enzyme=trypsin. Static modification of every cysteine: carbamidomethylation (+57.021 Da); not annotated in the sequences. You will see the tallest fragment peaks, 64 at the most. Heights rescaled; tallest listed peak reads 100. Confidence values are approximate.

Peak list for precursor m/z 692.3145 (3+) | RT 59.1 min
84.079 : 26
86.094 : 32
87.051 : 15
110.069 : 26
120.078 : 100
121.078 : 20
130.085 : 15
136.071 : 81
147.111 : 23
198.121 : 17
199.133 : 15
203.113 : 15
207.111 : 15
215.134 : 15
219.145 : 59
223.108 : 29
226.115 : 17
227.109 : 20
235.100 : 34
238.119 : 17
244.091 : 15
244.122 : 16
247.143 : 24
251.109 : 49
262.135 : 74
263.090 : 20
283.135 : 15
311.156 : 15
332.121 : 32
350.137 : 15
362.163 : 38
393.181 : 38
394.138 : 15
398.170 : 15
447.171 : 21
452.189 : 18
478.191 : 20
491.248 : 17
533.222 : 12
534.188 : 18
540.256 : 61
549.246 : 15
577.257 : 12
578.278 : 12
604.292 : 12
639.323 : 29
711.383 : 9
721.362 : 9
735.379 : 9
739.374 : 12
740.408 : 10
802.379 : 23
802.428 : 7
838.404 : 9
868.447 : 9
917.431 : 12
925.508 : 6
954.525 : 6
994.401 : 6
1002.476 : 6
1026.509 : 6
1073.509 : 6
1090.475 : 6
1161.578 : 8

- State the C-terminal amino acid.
  Lysine, i.e. K.

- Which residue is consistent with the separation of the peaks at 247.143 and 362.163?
  Delta = 115.020; match: aspartate (D) (residue mass 115.027).

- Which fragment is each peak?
  - immonium K-NH3, 84.079
- a1, 120.078
- a1 13C, 121.078
- y1-NH3, 130.085
- y1, 147.111
- a2, 219.145
- y2-H2O, 244.122
- b2, 247.143
- y2, 262.135
- y5-H2O++, 311.156
- int. DFS-H2O, 332.121
- int. DFS, 350.137
- b3, 362.163
- y3, 393.181
- int. FMD, 394.138
- int. FSY, 398.170
- b4-H2O, 491.248
- y4, 540.256
- b5-H2O, 578.278
- y5, 639.323
- y6, 802.379

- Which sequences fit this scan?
  FVDFSYVDGNEYVFMDK, almost certain, 99%